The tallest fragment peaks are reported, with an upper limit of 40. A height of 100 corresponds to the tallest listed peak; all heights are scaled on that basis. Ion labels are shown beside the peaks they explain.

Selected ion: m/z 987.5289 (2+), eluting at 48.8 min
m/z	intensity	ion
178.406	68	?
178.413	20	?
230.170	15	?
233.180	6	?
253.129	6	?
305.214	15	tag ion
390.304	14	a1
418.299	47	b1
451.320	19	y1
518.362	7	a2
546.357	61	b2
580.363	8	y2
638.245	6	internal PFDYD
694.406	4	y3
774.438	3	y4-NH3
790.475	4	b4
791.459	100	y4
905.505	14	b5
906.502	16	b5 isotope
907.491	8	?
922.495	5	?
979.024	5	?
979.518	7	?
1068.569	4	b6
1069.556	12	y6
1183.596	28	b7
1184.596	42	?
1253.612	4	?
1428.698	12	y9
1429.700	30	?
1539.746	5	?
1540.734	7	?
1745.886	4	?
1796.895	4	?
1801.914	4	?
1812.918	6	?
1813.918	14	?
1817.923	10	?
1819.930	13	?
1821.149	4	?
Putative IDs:
1. [TMTpro]-LQPFDYDPNEK[TMTpro] (0.99)
Elemental formula: C78[13C]14H138N16[15N]4O27
Monoisotopic mass: 1973.0391 Da
Explained intensity: 57%
Backbone bonds with an ion: 9 of 10
Observed mass: 1973.043 Da
Order taken from the database: P3-F4

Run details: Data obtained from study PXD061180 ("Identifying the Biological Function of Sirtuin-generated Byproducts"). Species of origin: Homo sapiens. Sample details: strain: HCT116; material: cell lysate; extract: soluble fraction after 48-58 °C heat gradient; multiplexed treatments: water control, O-acetyl-ADP-ribose, ADP-ribose, nicotinamide, NAD, AMP (1 mM each). The peptides result from digestion with trypsin. Spectra were acquired by HCD fragmentation; the instrument was Orbitrap Fusion Lumos.